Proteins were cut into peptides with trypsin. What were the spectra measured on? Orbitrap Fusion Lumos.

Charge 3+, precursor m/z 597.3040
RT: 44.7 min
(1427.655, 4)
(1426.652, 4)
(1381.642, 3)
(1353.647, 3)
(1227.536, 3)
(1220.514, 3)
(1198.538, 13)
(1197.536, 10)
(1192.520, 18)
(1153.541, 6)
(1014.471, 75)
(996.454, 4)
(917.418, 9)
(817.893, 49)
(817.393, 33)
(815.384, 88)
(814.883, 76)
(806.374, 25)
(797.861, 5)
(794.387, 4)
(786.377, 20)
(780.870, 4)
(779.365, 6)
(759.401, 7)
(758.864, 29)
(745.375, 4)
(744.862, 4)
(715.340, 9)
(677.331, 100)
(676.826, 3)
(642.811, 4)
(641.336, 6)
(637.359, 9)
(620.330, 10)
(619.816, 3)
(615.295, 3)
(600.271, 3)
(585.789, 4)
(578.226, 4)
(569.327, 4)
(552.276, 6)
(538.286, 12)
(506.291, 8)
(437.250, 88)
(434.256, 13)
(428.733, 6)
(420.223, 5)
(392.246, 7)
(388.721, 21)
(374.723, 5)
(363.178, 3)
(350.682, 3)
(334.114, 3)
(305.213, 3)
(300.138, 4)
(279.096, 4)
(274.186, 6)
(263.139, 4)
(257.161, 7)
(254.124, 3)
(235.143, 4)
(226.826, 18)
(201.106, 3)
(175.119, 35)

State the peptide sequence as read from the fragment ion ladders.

From precursor m/z 597.3040 and charge 3+, the neutral mass comes to 1788.890 Da.

Reading the y ions from the C-terminus, with water plus a proton (19.018) as the start:
y1 175.119: +156.101 = R
y2 274.186: +99.067 = V
y3 437.250: +163.064 = Y
y4 552.276: +115.026 = D
y5 715.340: +163.064 = Y
y6 786.377: +71.037 = A
y7 917.418: +131.041 = M
y8 1014.471: +97.053 = P
How far from the last y ion to MH+? 775.43 = a gap, left open

b ladder from the N-terminus, baseline proton = 1.007:
b1 392.246: +391.239 = S with the terminal +304.21
b2 506.291: +114.045 = N
b3 620.330: +114.039 = N
b 1353.647: +733.317 = a gap, left open
Step from the last b ion to MH+ less water: 418.24 = a gap, left open

Joining the ladders at b 620.330 and y 1014.471: 156.10 = R

Match: (+304.21)-SNNRPMAYDYVR, calculated mass 1788.890 Da.

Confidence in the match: 0.99
Ions assigned: 175.12 -> y1+; 235.14 -> internal YV-CO; 257.16 -> y2-NH3+; 263.14 -> internal YV; 274.19 -> y2+; 279.10 -> internal YD; 300.14 -> internal PMA; 305.21 -> tag ion; 388.72 -> b4++; 392.25 -> b1+; 420.22 -> y3-NH3+; 428.73 -> b5-NH3++; 437.25 -> y3+; 506.29 -> b2+; 538.29 -> b7++; 552.28 -> y4+; 578.23 -> internal PMAYD; 585.79 -> y9++; 619.82 -> b8++; 620.33 -> b3+; 642.81 -> y10++; 677.33 -> b9++; 715.34 -> y5+; 758.86 -> b10++; 759.40 -> b4-NH3+; 786.38 -> y6+; 917.42 -> y7+; 996.45 -> y8-H2O+; 1014.47 -> y8+; 1153.54 -> y9-NH3+; 1353.65 -> b9+; 1381.64 -> y11-NH3+